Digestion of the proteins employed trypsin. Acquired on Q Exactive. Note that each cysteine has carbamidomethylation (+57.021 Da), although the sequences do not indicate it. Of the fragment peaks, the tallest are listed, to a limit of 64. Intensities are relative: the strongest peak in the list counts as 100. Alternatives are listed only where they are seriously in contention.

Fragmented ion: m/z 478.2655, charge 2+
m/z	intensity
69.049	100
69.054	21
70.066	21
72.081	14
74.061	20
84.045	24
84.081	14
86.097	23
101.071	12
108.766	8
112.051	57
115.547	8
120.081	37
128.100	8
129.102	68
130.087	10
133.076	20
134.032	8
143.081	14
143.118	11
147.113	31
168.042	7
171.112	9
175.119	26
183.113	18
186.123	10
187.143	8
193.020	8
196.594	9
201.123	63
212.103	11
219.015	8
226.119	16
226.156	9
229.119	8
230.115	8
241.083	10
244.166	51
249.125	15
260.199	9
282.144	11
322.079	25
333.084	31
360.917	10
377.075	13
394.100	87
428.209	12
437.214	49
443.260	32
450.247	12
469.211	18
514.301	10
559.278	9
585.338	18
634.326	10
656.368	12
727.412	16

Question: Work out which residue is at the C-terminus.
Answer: The residue is lysine (K).

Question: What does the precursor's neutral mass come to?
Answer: In daltons, 954.516, from (m/z − 1.00728) × 2.

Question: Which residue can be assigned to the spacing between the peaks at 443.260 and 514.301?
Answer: A difference of 71.041 is observed; it matches alanine (A), residue mass 71.037.

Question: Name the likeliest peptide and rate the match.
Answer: EVAAAAPQAK
Estimated probability: 99%
Lower-ranked matches: none

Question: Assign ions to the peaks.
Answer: 147.113 y1, 443.260 y4, 514.301 y5, 585.338 y6, 727.412 y8, 229.119 b2, 129.102 y1-H2O, 130.087 y1-NH3, 282.144 b3-H2O, 201.123 a2, 70.066 immonium P, 72.081 immonium V, 84.045 immonium E-H2O, 84.081 immonium K-NH3, 101.071 immonium Q

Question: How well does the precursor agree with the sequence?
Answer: The mass error is +3.1 ppm, as the calculated m/z is 478.2640.